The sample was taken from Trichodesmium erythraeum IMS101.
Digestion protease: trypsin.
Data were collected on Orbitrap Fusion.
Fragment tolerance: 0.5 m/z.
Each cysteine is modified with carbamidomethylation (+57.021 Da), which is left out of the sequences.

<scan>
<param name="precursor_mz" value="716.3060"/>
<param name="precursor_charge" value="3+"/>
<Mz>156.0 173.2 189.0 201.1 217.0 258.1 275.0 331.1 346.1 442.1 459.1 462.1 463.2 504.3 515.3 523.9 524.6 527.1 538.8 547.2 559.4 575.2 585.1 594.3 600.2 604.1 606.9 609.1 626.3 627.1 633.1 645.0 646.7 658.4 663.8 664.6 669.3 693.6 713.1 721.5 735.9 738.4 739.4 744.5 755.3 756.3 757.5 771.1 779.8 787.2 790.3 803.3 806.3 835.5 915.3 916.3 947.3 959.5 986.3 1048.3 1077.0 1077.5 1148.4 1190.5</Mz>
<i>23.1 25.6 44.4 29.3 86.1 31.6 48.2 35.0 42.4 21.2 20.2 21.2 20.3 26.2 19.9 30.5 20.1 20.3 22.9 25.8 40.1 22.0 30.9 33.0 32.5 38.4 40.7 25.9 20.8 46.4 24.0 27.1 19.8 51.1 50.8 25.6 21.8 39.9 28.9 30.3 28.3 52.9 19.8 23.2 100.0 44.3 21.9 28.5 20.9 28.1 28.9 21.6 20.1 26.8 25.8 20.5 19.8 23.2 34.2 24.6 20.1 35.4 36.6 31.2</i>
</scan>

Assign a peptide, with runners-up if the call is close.
SEELMSQDLQACPNNHHH, 99%

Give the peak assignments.
  755.3 y6
  217.0 b2
  658.4 y5
  275.0 y2-H2O
  189.0 a2
  756.3 y6 iso1
  346.1 b3
  986.3 y8
  735.9 y12++
  787.2 b7-H2O
  915.3 y7
  156.0 y1
  779.8 y13++
  527.1 y4-NH3
  459.1 b4

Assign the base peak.
The peak at m/z 755.3 is assigned to y6, which represents the last 6 residues (PNNHHH), charge 1+.